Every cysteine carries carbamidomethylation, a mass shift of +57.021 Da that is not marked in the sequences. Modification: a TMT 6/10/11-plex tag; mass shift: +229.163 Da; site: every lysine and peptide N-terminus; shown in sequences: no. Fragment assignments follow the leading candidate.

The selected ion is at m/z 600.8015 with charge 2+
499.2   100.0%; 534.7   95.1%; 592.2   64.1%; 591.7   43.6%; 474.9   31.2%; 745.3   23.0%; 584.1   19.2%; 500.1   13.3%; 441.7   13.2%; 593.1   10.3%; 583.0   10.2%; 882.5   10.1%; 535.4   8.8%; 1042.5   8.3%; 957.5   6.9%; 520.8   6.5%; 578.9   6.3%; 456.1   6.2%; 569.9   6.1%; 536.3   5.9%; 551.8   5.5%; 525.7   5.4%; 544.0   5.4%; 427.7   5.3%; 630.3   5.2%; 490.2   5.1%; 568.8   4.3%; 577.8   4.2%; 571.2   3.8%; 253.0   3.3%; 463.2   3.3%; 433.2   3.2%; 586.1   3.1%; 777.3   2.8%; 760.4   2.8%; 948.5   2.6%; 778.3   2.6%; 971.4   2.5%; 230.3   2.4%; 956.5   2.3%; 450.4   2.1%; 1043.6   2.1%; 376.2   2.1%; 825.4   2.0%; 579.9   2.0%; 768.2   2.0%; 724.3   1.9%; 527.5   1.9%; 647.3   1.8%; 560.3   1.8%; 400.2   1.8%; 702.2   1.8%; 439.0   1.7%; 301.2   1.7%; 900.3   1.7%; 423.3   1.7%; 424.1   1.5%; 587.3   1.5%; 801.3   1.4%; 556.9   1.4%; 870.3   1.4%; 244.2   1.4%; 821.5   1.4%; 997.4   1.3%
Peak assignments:
| m/z | ion |
|---|---|
| 441.7 | b(6)++ or y(8)-H2O++ |
| 456.1 | y(4)+ |
| 499.2 | b(3)+ |
| 500.1 | b(3)+ isotope |
| 534.7 | b(8)++ |
| 571.2 | y(5)+ |
| 591.7 | prec-H2O++ |
| 630.3 | b(4)+ |
| 745.3 | b(5)+ |
| 882.5 | b(6)+ |
Best candidate: AVVMDHDAN
Certainty: confident
Monoisotopic mass: 1199.5808 Da; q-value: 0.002; Protein: Glycerol kinase (glpK, P0A6F4); Position in protein: 19-27; Protein's organism: Escherichia coli; Neutral mass: 1199.588 Da; Residues whose order the peaks leave open: A1-V3, D7-A8

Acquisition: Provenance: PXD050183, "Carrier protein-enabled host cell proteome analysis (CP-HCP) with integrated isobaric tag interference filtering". The sample originates from Escherichia coli. Conditions of this sample: strain: DH5-alpha; material: cell lysate digest; medium: LB broth. Digestion enzyme: trypsin. MS/MS on Orbitrap Fusion, fragmentation by CID. The fragment scans are low resolution (about ±0.5 m/z).